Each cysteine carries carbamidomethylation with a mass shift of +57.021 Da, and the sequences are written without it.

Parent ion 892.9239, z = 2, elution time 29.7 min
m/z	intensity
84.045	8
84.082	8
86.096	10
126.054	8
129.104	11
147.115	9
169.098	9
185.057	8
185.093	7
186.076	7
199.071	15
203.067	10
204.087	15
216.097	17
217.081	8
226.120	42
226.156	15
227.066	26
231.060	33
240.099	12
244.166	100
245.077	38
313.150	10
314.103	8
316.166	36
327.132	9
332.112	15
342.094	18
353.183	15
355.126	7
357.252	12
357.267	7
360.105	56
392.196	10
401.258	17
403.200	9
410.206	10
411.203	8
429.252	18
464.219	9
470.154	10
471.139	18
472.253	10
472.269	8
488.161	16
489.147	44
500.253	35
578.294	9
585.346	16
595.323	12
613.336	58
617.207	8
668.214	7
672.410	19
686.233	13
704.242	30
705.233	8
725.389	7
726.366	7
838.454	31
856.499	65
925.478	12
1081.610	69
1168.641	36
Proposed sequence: (+42.01)-SDDEQSPQPSPAFIPK (confidence 0.99)
Modifications: acetylation on the N-terminus; Monoisotopic mass: 1783.8265 Da; Error: +3.8 ppm; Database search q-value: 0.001; Observed mass: 1783.833 Da; Residues the ladder does not order: S1-D2, P7-Q8, P9-S10, P11-F13
Marked peaks:
84.045	8	immonium E-H2O
84.082	8	immonium K-NH3
86.096	10	immonium L/I
126.054	8	n/a
129.104	11	y1-H2O
147.115	9	y1
169.098	9	internal-PA
185.057	8	n/a
185.093	7	internal-SP
186.076	7	n/a
199.071	15	n/a
203.067	10	internal-DD-CO
204.087	15	n/a
216.097	17	internal-QS
217.081	8	a2
226.120	42	internal-PQ
226.156	15	y2-H2O
227.066	26	b2-H2O
231.060	33	internal-DD
240.099	12	n/a
244.166	100	y2
245.077	38	b2
313.150	10	internal-QSP
314.103	8	n/a
316.166	36	internal-PAF
327.132	9	n/a
332.112	15	a3
342.094	18	b3-H2O
353.183	15	internal-PSPA
355.126	7	n/a
357.252	12	y3
357.267	7	n/a
360.105	56	b3
392.196	10	n/a
401.258	17	n/a
403.200	9	internal-SPAF
410.206	10	internal-SPQP
411.203	8	n/a
429.252	18	internal-PAFI
464.219	9	n/a
470.154	10	n/a
471.139	18	b4-H2O
472.253	10	n/a
472.269	8	n/a
488.161	16	internal-DDEQ
489.147	44	b4
500.253	35	internal-PSPAF
578.294	9	internal-PQPSPA
585.346	16	n/a
595.323	12	n/a
613.336	58	internal-PSPAFI
617.207	8	b5
668.214	7	n/a
672.410	19	y6
686.233	13	b6-H2O
704.242	30	b6
705.233	8	n/a
725.389	7	n/a
726.366	7	n/a
838.454	31	n/a
856.499	65	y8
925.478	12	n/a
1081.610	69	y10
1168.641	36	y11

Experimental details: The sample derives from Schistosoma haematobium. Experimental condition: run type: fraction series; strain: Egyptian strain; extract: OFFGEL fraction, trypsin digest; fraction: 5. For digestion, trypsin was used. The instrument used was TripleTOF 5600.